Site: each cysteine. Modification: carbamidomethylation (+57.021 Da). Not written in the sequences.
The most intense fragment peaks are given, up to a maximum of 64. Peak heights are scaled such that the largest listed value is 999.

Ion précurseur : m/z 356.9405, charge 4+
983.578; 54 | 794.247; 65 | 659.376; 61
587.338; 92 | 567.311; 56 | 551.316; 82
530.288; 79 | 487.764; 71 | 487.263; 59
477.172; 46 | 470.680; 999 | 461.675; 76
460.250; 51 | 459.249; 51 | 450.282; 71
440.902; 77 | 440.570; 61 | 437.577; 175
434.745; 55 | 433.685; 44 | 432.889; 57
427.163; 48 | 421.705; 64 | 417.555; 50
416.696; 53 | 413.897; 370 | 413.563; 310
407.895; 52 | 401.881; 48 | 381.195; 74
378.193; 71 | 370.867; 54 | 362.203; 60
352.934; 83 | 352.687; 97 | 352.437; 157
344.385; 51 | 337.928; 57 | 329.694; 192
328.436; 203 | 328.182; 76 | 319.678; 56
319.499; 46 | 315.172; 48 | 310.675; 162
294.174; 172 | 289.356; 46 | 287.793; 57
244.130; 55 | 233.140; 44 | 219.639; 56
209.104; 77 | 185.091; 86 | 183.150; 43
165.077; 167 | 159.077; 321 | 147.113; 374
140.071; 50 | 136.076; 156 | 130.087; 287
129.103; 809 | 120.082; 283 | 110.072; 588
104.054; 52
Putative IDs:
* DAHKSEVAHRFK	99%
Mods: none
Calculated mass: 1423.7320 Da
Precursor mass error: +0.6 ppm
Protein match: Albumin (ALB, P02768)
Organism: Homo sapiens
Observed mass: 1423.733 Da
Identified fragments: 147.113 y1, 450.282 y3, 587.338 y4, 294.174 y4²⁺, 329.694 y5²⁺, 487.263 y8²⁺, 551.316 y9²⁺, 413.563 y10³⁺, 328.182 y11⁴⁺, 129.103 y1-H2O, 130.087 y1-NH3, 434.745 y7-H2O²⁺, 159.077 a2, 352.437 p-H2O⁴⁺, 352.687 p-NH3⁴⁺, 110.072 imm(H), 120.082 imm(F), 413.897 y10³⁺ 13C, 487.764 y8²⁺ 13C

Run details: The sample derives from Homo sapiens. Conditions of this sample: method: Q Exactive, LC-MS/MS. Digestion enzyme: trypsin. Spectra were acquired by HCD fragmentation.